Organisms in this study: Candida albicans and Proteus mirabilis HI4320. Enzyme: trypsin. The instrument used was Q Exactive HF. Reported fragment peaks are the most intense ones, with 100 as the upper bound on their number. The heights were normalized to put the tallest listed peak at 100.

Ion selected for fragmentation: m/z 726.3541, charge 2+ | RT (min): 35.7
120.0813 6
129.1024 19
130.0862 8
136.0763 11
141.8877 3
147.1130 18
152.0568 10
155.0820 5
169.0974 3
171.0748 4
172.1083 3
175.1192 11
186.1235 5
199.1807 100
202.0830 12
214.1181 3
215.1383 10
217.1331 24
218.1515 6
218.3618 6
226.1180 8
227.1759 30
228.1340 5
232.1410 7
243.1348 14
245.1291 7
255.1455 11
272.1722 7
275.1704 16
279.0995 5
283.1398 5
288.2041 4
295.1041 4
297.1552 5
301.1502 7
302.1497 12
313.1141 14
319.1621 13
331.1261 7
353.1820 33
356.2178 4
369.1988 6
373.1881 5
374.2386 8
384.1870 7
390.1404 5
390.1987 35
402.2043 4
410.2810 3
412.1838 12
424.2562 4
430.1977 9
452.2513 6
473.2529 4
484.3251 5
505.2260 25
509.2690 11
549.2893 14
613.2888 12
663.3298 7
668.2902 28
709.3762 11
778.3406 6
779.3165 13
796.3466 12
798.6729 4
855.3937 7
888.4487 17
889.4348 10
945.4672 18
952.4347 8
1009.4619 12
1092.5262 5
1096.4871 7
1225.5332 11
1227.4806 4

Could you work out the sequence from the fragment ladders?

The precursor ion at m/z 726.3541 carries charge 2+, so its neutral mass is 1450.694 Da.

Reading the y ions from the C-terminus, with water plus a proton (19.018) as the start:
y1 147.1130: +128.0952 = K
y3 319.1621: +172.0491 = a gap that may be D + G (this step gives no order)
y4 390.1987: +71.0366 = A
y5 505.2260: +115.0273 = D
y6 668.2902: +163.0642 = Y
y7 796.3466: +128.0564 = Q
y9 1009.4619: +213.1153 = a gap that may be G + R, or N + V (this step gives no order)
y10 1096.4871: +87.0252 = S
y11 1225.5332: +129.0461 = E
Difference between MH+ and the last y ion: 226.17 = a gap consistent with L/I + L/I

The b ladder begins at 1.007 (a proton) and is read from the N-terminus:
b2 227.1759: +226.1686 = a gap consistent with L/I + L/I
b3 356.2178: +129.0419 = E

Combined: [gap 226.1686]ES[gap 213.1153]QYDA[gap 172.0491]K. These steps give only the mass of each gap.

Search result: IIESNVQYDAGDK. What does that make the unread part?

226.1686 = II (calculated 226.168)
213.1153 = NV (calculated 213.111)
172.0491 = GD (calculated 172.048)
Total: 1450.694 Da calculated, 1450.694 Da from the precursor.

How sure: 99%
What each peak is: a2+ = 199.1807, y4+ = 390.1987, b2+ = 227.1759, y6+ = 668.2902, y5+ = 505.2260, y1-H2O+ = 129.1024, y1+ = 147.1130, ESN-H2O internal = 313.1141, IE internal = 243.1348, y3+ = 319.1621, y7-NH3+ = 779.3165, y7+ = 796.3466, y9+ = 1009.4619, SN internal = 202.0830, immonium Y = 136.0763, y11+ = 1225.5332, IE-CO internal = 215.1383, y1-NH3+ = 130.0862, y10+ = 1096.4871, y3-H2O+ = 301.1502, ESN internal = 331.1261, y7-H2O+ = 778.3406, YD internal = 279.0995, NV-CO internal = 186.1235, VQ internal = 228.1340, b3+ = 356.2178, NV internal = 214.1181